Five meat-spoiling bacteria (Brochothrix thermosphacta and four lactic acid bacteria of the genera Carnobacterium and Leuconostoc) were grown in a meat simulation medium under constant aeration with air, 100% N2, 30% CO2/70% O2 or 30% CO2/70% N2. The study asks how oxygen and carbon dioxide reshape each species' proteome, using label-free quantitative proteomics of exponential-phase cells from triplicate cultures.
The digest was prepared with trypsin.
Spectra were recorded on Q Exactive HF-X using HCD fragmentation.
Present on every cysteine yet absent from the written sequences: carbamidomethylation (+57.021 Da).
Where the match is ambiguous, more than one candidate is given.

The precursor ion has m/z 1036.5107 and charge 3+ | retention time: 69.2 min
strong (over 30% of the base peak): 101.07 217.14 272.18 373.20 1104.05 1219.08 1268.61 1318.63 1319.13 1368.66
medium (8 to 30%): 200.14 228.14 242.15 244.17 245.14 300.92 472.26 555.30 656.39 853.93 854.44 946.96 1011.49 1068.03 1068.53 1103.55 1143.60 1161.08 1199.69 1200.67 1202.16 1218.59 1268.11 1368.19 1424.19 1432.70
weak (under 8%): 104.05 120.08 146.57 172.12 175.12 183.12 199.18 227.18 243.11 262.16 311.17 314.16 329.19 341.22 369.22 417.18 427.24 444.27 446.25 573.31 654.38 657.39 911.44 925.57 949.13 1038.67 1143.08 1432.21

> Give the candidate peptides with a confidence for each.
MLQVTVDDAIEADQVFEMLMGDRVEPR
Conf.: confident

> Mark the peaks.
[(101.07, "Imm-Q"), (104.05, "Imm-M"), (120.08, "Imm-F"), (175.12, "y1"), (200.14, "internal QV-CO"), (217.14, "a2"), (228.14, "internal QV"), (242.15, "internal LQ"), (245.14, "b2"), (272.18, "y2"), (311.17, "internal QVT-H2O"), (329.19, "internal QVT"), (341.22, "internal LQV"), (373.20, "b3"), (417.18, "internal LMGD"), (444.27, "a4"), (472.26, "b4"), (555.30, "b5-H2O"), (573.31, "b5"), (654.38, "b6-H2O"), (656.39, "y5"), (853.93, "y14²⁺"), (854.44, "y14²⁺ 13C"), (911.44, "y15²⁺"), (946.96, "y16²⁺"), (1011.49, "y17²⁺"), (1068.03, "y18²⁺"), (1068.53, "y18²⁺ 13C"), (1103.55, "y19²⁺"), (1104.05, "y19²⁺ 13C"), (1161.08, "y20²⁺"), (1218.59, "y21²⁺"), (1268.11, "y22²⁺"), (1268.61, "y22²⁺ 13C"), (1318.63, "y23²⁺"), (1319.13, "y23²⁺ 13C"), (1368.19, "y24²⁺"), (1432.21, "y25²⁺")]

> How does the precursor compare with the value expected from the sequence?
The calculated m/z is 1036.4997, so the error is +10.6 ppm.

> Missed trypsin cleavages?
Yes, 1; the enzyme did not cut after R23.